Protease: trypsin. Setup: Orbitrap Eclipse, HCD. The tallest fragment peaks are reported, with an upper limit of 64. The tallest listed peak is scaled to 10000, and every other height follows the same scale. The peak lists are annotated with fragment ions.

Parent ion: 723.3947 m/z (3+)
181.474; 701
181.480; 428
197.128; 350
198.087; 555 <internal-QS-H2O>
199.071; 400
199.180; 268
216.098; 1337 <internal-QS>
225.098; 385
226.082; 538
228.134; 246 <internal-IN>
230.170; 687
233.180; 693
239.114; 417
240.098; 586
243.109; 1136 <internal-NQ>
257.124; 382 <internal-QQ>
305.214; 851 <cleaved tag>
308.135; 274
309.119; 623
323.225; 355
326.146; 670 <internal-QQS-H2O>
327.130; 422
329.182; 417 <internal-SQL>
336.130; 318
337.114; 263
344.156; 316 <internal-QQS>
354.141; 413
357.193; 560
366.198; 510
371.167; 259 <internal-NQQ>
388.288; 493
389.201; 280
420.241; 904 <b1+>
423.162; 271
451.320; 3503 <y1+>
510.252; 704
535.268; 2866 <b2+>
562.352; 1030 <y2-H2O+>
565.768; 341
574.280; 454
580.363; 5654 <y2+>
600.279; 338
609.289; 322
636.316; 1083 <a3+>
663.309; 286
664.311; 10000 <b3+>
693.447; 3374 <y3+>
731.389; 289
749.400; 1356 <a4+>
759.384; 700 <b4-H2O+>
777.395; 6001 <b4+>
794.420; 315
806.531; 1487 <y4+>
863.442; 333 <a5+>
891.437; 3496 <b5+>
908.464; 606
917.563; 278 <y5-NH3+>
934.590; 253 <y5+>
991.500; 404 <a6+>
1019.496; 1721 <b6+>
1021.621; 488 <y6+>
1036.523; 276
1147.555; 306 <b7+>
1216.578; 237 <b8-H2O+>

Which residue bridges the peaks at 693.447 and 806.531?
The separation is 113.084, consistent with leucine or isoleucine (L/I) at residue mass 113.084.

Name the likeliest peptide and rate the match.
(tmtpro)-DDEINQQSQLIEK(tmtpro) [99%]

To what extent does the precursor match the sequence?
The theoretical value, m/z 723.3945, yields a relative error of +0.2 ppm.

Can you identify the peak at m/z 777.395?
m/z 777.395 is assigned as b4+, that is, the first 4 residues (DDEI), charge 1+.